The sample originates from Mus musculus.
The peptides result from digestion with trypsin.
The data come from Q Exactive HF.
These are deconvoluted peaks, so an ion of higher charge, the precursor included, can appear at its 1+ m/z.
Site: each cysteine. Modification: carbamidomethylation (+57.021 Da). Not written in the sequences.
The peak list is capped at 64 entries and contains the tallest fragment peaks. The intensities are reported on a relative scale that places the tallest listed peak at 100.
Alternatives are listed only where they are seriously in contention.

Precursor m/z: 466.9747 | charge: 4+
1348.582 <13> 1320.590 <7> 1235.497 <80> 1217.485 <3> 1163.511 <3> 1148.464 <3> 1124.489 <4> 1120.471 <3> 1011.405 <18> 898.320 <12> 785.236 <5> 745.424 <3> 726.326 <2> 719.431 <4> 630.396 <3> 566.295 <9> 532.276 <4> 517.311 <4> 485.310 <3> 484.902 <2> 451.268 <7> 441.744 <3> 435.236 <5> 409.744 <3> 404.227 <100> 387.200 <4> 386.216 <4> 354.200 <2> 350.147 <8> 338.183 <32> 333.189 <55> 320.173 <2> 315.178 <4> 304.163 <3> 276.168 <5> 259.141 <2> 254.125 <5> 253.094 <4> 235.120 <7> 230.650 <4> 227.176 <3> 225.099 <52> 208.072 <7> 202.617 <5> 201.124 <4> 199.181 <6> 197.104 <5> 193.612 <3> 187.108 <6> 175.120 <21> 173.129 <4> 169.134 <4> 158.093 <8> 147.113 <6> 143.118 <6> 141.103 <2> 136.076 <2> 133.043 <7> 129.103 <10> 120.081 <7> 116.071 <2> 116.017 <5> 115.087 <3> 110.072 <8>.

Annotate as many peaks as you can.
y1 175.120 | y2 276.168 | y3 333.189 | y4 404.227 | y4++ 202.617 | y5 517.311 | y6 630.396 | y7 745.424 | y8++ 441.744 | b2 225.099 | b3 338.183 | b4 451.268 | b5 566.295 | b6 726.326 | b9 1120.471 | b10 1235.497 | b11 1348.582 | y1-NH3 158.093 | y2-NH3 259.141 | y3-H2O 315.178 | y4-H2O 386.216 | y4-NH3 387.200 | y4-H2O++ 193.612 | b3-H2O 320.173 | b10-H2O 1217.485 | a2 197.104 | a11 1320.590 | internal LL-CO 199.181 | internal LL 227.176 | internal PH 235.120 | internal HD 253.094 | internal PHD 350.147 | H immonium 110.072 | C(cam) immonium 133.043

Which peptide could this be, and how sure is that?
1) SHLLDCCPHDILAGTR: secure

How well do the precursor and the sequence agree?
The error is -1.2 ppm relative to the theoretical m/z of 466.9753.